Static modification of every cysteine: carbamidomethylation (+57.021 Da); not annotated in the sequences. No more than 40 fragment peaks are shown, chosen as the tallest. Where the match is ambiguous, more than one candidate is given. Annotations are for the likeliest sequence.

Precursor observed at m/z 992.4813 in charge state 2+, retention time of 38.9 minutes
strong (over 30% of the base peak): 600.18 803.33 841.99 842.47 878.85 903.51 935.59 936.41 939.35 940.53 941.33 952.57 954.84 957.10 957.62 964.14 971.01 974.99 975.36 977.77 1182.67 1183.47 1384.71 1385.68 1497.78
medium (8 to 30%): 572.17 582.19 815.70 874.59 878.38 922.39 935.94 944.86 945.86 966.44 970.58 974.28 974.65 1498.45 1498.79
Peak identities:
ion	m/z
y12	1182.67
y14 +SD	1384.71
y15 +I	1497.78
y17 2+ +GK	841.99
b6	600.18
b6-H2O	582.19
y14 M+1	1385.68
What it could be:
  SVDGKISDASFSEASSATPK, 0.60
Observed mass: 1982.948 Da

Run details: The sample was taken from Arabidopsis thaliana. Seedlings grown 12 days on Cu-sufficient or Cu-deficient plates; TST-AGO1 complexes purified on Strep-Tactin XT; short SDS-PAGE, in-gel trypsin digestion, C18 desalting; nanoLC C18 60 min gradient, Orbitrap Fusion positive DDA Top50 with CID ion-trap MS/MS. Sample details: strain: Col-0; material: seedlings; time: 12 days growth; extract: Strep-Tactin affinity purification of TST-AGO1 complexes. Enzyme: trypsin. Acquisition: CID on Orbitrap Fusion. MS2 resolution: low (0.5 m/z tolerance).